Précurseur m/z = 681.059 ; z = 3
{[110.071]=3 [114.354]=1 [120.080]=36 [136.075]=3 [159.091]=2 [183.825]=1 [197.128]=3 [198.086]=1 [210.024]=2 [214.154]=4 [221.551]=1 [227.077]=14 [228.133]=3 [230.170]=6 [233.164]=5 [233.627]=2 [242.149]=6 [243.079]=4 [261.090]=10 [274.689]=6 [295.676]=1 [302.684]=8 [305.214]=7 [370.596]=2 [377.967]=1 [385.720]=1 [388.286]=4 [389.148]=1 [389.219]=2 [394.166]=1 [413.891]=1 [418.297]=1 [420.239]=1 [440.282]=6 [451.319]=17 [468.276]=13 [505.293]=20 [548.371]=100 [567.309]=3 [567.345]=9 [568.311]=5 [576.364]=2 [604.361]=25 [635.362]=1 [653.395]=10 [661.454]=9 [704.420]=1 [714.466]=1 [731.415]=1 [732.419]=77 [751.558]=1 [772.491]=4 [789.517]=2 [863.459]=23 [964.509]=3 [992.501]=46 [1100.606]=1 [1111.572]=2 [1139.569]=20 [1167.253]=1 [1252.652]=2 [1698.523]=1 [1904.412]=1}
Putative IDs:
#1 (tmtpro)-AEVQMEFIQLPK(tmtpro) [99%]
Modifications: a TMTpro tag on the N-terminus and a TMTpro tag on K12 | Formula: C81[13C]14H155N17[15N]4O25S | Calculated monoisotopic mass: 2040.1575 Da | Bonds covered: 10 of 11 | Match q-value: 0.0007 | Protein's organism: Rattus norvegicus | Neutral mass: 2040.155 Da | Order not fixed by the main ion series: A1-E2
Matched peaks: 120.080 -> Imm-F; 214.154 -> internal IQ-CO; 228.133 -> internal VQ; 242.149 -> internal IQ; 243.079 -> internal ME-H2O; 261.090 -> internal ME; 274.689 -> y2++; 305.214 -> intact tag; 389.148 -> internal QME; 389.219 -> internal FIQ; 451.319 -> y1; 505.293 -> b2; 548.371 -> y2; 576.364 -> a3; 604.361 -> b3; 661.454 -> y3; 704.420 -> a4; 732.419 -> b4; 772.491 -> y4-NH3; 789.517 -> y4; 863.459 -> b5; 964.509 -> a6; 992.501 -> b6; 1111.572 -> a7; 1139.569 -> b7; 1252.652 -> b8

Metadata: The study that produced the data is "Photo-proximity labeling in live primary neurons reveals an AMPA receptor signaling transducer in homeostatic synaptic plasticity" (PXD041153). Sampled organism(s): Rattus norvegicus. Photo-proximity labeling with antibody-conjugated flavin photocatalysts was used in live primary rat neurons to biotinylate and recover proteins near the GluA1 subunit of AMPA receptors. Enriched proteins were quantified by TMT multiplexed proteomics to find interactors, leading to a calcium sensor involved in homeostatic plasticity. Sample conditions: material: primary neurons. Cleaved with trypsin. For these measurements the instrument was Orbitrap Exploris 480. Fragment m/z values are singly charged equivalents where a charge could be assigned, and as recorded otherwise.